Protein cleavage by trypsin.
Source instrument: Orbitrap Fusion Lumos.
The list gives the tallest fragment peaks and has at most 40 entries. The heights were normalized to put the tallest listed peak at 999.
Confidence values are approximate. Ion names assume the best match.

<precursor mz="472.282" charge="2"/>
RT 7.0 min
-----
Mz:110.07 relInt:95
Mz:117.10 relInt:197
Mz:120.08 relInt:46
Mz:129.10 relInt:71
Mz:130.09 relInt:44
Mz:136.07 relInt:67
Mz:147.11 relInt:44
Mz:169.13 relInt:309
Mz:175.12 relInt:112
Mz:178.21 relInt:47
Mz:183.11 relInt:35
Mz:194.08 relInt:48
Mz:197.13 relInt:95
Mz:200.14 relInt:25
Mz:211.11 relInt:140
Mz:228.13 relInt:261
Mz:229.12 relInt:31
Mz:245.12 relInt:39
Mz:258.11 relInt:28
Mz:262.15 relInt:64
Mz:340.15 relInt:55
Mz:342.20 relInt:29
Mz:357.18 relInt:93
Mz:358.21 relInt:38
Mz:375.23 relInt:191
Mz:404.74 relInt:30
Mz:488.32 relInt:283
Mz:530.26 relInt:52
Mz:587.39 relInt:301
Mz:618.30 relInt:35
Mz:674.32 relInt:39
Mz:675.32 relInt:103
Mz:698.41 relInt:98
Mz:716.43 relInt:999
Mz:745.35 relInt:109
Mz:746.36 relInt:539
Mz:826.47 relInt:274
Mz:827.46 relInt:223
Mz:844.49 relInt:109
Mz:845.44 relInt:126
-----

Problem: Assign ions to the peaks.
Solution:
y1 175.12
y2 262.15
y3 375.23
y4 488.32
y5 587.39
y6 716.43
y7 844.49
b2 228.13
b3 357.18
y2-NH3 245.12
y3-NH3 358.21
y6-H2O 698.41
y7-H2O 826.47
y7-NH3 827.46
b2-NH3 211.11
b3-NH3 340.15
a2 200.14
int(EV) 229.12
int(QE) 258.11

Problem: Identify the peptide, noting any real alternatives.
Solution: VQEVILSR (0.99)

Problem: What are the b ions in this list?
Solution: b2 and b3.

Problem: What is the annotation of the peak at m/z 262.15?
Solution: Peak m/z 262.15 -> y2: the last 2 residues (SR), charge 1+.